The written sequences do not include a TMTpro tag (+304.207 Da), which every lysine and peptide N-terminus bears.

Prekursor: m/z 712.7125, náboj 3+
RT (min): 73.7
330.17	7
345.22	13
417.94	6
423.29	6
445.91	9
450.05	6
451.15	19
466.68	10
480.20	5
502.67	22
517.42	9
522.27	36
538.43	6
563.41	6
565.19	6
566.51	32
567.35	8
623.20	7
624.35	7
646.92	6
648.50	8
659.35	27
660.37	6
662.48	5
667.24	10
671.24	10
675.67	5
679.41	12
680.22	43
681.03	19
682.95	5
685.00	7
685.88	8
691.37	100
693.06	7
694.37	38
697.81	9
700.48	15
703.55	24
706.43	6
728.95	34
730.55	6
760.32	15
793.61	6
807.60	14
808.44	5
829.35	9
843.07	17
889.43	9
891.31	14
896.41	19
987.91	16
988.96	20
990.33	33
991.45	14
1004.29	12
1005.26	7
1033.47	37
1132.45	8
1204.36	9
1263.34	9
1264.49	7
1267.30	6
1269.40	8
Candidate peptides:
1) GTPSIEDAESWHAK - 99%
Mods: only the fixed ones | Elemental formula: C82[13C]14H148N20[15N]4O30 | Monoisotopic mass: 2135.1144 Da | Precursor mass error: +0.6 ppm | Bonds covered: 8 of 13 | Source protein: Transketolase-like protein 1 (TKTL1, P51854) | Protein's organism: Homo sapiens | Residues whose order the peaks leave open: G1-I5, A8-E9
Peak assignments: 522.27 y2; 566.51 y7 2+; 659.35 y3; 502.67 b7 2+; 451.15 y1; 760.32 b5; 807.60 b12 2+; 1004.29 b7; 466.68 y5 2+; 889.43 b6; 1204.36 b9; 1132.45 y7; 330.17 y3 2+; 1005.26 b7 isotope; 660.37 y3 isotope; 423.29 y4 2+

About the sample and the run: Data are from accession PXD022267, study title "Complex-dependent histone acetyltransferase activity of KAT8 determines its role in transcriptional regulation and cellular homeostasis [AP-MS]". The sample is from Homo sapiens. Conditions of this sample: strain: THP-1; material: cells, anti-FLAG immunoprecipitate; treatment: anti-FLAG pull-down; mixed bait: parental, FLAG-KANSL2, FLAG-KANSL3, FLAG-KAT8. Proteolytic enzyme: trypsin. Spectra were acquired by CID fragmentation; the instrument was Orbitrap Fusion Lumos. Fragments were measured at unit resolution, so match them within 0.5 m/z.